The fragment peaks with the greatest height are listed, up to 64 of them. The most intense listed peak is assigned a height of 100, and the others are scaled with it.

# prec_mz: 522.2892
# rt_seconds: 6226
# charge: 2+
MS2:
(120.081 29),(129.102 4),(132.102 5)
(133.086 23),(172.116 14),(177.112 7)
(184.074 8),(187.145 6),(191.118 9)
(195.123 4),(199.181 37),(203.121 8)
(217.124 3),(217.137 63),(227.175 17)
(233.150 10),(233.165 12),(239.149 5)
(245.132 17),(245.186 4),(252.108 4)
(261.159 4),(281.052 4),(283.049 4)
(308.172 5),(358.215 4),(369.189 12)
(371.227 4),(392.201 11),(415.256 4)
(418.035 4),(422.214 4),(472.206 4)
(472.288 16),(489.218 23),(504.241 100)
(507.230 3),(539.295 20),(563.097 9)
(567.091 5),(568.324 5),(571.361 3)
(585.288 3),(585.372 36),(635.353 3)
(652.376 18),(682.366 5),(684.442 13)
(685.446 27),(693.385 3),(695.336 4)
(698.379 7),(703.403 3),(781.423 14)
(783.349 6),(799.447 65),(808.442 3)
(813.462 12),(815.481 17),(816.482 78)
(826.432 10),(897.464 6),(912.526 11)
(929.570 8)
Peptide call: MLFLGLHNV
Match probability: 0.99
Molecular formula: C49H78N12O11S
Mass error: +0.5 ppm
Matched intensity: 29%
Bond coverage: 5 of 8
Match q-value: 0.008
From protein: Aspartate--tRNA ligase, cytoplasmic (DARS1, P14868)
Protein positions: 478-486
Taxon: Homo sapiens
Observed mass: 1042.564 Da
Order not shown by the fragments: G5-L6, H7-V9
Peak labels:
imm F: 120.081
a2: 217.137
b2: 245.132
internal GLH: 308.172
y3: 369.189
b3: 392.201
internal GLHN: 422.214
y5: 539.295
y6-17: 635.353
y6: 652.376
y7: 799.447
y8: 912.526
Likely also present: LLMVLSPRL/2 at m/z 521.33, with y1 132.102, b2 227.175, b3 358.215, y4 472.288, y5 585.372, y6 684.442, y7 815.481

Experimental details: Sample source (organism): Homo sapiens. Sample details: material: primary tumor tissue (colon); clinical group: colorectal adenocarcinoma; extract: HLA class I peptides (W6/32 immunoprecipitation). Take into account that no protease digestion was applied to these peptides. The data come from Orbitrap Ascend.